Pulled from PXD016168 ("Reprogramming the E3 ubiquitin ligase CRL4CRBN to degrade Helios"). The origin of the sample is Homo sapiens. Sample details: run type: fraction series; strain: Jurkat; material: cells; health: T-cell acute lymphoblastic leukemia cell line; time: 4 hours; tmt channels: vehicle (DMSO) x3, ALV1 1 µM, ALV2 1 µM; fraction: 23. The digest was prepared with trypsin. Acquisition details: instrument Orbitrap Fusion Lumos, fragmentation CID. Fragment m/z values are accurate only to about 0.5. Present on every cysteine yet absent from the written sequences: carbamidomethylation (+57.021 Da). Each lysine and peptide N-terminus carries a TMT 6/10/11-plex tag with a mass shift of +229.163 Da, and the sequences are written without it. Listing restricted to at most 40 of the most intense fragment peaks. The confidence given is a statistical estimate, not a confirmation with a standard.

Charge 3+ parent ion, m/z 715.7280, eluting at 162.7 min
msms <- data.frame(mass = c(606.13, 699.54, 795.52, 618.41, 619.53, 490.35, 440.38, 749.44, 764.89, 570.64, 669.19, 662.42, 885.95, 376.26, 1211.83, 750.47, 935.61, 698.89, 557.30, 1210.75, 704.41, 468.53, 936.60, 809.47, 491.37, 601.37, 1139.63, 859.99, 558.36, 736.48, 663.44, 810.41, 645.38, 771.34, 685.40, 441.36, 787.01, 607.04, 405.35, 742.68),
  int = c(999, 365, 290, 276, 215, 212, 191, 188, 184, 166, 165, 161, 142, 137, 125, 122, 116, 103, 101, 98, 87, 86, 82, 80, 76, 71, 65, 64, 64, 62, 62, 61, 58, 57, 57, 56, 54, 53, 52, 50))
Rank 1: PIPAQFQQAWMQNK
P(correct): 99%
Lower-ranked matches: none close
Theoretical neutral mass: 2144.1607 Da
Precursor mass error: +0.7 ppm
Explained intensity: 59%
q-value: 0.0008
Peak annotations:
376.26: y1
440.38: b2
441.36: b2 13C
468.53: y5^2
490.35: y2
491.37: y2 13C
570.64: b8^2
601.37: y3-17
606.13: b9^2
618.41: y3
698.89: b10^2
736.48: b5
749.44: y4
764.89: b11^2
885.95: b13^2
935.61: y5
936.60: y5 13C
1139.63: b8
1210.75: b9